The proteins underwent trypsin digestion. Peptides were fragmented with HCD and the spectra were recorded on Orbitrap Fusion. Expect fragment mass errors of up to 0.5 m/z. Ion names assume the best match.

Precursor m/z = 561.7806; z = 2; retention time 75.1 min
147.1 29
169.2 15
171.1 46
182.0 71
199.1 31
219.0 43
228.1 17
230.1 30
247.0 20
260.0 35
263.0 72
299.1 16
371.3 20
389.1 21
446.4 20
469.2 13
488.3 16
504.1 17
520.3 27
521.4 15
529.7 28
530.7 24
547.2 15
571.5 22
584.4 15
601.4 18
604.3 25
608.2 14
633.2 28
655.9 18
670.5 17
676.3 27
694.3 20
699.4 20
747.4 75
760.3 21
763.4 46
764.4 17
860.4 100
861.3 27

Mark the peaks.
y1+: 147.1
y2+: 260.0
b2+: 263.0
y3+: 389.1
y8++: 504.1
y4+: 520.3
y5+: 633.2
y6+: 747.4
y7+: 860.4
y7+ iso1: 861.3

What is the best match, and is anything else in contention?
- DM[Oxidation]LNLMELK (0.99)

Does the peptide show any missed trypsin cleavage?
None present.

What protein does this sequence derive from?
Peptidase, S41 family (HMPREF0389_00522, D6GSG4), residues 40 to 48.